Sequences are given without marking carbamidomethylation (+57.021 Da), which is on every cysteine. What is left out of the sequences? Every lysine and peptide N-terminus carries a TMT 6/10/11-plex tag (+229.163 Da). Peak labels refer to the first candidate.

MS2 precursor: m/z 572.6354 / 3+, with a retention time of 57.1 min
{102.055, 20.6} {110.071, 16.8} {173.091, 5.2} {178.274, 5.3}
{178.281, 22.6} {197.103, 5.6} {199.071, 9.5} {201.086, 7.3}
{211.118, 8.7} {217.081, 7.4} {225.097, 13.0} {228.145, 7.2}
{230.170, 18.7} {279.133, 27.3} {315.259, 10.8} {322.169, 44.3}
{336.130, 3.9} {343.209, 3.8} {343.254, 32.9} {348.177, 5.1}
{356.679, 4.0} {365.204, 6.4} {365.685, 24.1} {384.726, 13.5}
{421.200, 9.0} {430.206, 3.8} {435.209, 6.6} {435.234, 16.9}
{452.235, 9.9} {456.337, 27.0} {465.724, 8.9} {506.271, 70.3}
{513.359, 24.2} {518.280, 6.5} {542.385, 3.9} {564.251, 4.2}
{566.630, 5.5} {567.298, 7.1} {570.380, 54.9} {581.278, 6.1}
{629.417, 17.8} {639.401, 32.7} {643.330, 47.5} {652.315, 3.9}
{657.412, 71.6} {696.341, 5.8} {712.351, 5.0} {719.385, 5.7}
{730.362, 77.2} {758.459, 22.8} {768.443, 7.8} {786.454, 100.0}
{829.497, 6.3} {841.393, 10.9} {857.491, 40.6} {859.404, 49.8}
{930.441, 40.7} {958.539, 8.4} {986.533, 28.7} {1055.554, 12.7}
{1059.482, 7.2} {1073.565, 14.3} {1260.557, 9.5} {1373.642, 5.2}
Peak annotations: y2 +PY (279.133); y3 +R (435.234); y4 +A (506.271); y5 +H (643.330); y5^2 (322.169); y6 +S (730.362); y6^2 (365.685); y7 +E (859.404); y7^2 (430.206); y8 +A (930.441); y8^2 (465.724); y9 +E (1059.482); y12 +GGS (1260.557); y13 +L (1373.642); b1 +I (343.254); b2 +L (456.337); b3 +G (513.359); b4 +G (570.380); b5 +S (657.412); b6 +E (786.454); b7 +A (857.491); b8 +E (986.533); b9 +S (1073.565); b12^2 +HAR (719.385); y6-18 (712.351); y6-18^2 (356.679); y7-18 (841.393); y7-18^2 (421.200); b5-18 (639.401); b6-18 (768.443); b9-18 (1055.554); a1 (315.259); a4 (542.385); a5 (629.417); a6 (758.459); a7 (829.497); a8 (958.539); parent-18^3 (566.630); internal EA-28 (173.091); internal SH-28 (197.103); internal SE-18 (199.071); internal EA (201.086); internal SE (217.081); internal SH (225.097); internal AR (228.145); internal HAR (365.204); internal SHAR (452.235); Imm-E (102.055); Imm-H (110.071); tag ion (230.170)
Leading candidate: ILGGSEAESHARPY, probability 0.99
Modifications: only the fixed ones
Elemental formula: C72[13C]4H119N20[15N]O24
Monoisotopic mass: 1714.8841 Da
Precursor mass error: +0.1 ppm
Explained intensity: 92%
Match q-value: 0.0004
Specificity: one end was not made by the enzyme
Order not shown by the fragments: P13-Y14

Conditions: Species in the dataset: Canis lupus familiaris and Angiostrongylus vasorum. Sample details: material: plasma (citrate); health: healthy; tmt channels: Angiostrongylus vasorum ESP-treated and PBS control, 5 dogs each; extract: post-polymer N-terminal peptides (TAILS). The proteins were cleaved with trypsin. Instrument and fragmentation method: Orbitrap Fusion Lumos, HCD.